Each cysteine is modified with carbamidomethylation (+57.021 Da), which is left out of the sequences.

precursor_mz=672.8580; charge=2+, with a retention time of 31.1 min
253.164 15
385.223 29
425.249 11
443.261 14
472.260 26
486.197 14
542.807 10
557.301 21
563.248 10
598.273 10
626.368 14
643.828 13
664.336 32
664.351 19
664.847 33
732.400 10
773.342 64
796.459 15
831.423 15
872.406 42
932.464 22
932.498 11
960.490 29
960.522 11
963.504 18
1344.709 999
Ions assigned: {"960.490": "y8", "385.223": "b3 +RID", "626.368": "b5 +QI", "796.459": "b7 +VA", "253.164": "b2-NH3", "664.336": "precursor-NH3++", "1344.709": "precursor"}
Top candidate: RIDQIVANMER
Reliability: high
Mods: none | Calculated mass: 1343.6980 Da | Bonds covered: 3 of 10 | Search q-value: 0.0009 | Protein: L,D-transpeptidase LdtD (ldtD, A0A0H3C6Z6) | Position in protein: 267-277 | Organism: Caulobacter vibrioides

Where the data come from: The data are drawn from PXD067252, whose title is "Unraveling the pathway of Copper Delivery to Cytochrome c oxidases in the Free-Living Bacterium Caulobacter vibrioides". The sample was prepared from Caulobacter vibrioides NA1000. The protein sample was treated with trypsin for digestion. The measurements were made on timsTOF Pro.